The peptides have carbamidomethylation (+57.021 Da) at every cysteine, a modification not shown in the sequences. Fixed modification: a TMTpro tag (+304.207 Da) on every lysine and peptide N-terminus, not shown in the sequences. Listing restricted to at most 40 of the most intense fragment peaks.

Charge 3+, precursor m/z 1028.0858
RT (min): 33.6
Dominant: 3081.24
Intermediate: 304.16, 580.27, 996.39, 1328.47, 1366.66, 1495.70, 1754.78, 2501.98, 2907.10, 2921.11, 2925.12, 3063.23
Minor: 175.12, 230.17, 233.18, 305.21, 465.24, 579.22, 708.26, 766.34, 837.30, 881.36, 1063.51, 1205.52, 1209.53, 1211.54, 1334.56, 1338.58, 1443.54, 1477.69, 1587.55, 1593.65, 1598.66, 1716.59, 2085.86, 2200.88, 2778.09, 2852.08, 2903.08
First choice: CDGEDDCGDGSDEPKEECDER
Reliability: very high, 99%
Modified residues: only the fixed ones
Chemical formula: C106[13C]14H186N30[15N]4O54S3
Theoretical neutral mass: 3081.2367 Da
Share of listed intensity explained: 42%
Cleavages seen: 13 of 20
Source protein: Prolow-density lipoprotein receptor-related protein 1 (Lrp1, G3V928)
Protein positions: 3515-3535
Species: Rattus norvegicus
Residues whose order the peaks leave open: G3-E4, C7-D9, G10-D12, P14-K15, C18-D19
Matched peaks:
mz,ion
175.12,y1
304.16,y2
305.21,tag ion
465.24,b1
579.22,y4
580.27,b2
708.26,y5
766.34,b4
837.30,y6
881.36,b5
996.39,b6
1063.51,internal PKEECD
1328.47,b9
1366.66,y8
1477.69,y9-18
1495.70,y9
1587.55,b12
1716.59,b13
1754.78,y12

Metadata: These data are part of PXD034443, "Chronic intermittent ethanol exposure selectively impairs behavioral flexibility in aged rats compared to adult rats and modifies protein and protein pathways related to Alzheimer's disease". Organism(s): Rattus norvegicus. Sample details: material: hippocampus; time: young adult (8 weeks old at start); tmt mix: ethanol gavage and water gavage rats; fraction: 8. Proteins were proteolysed with trypsin. Instrument = Q Exactive HF.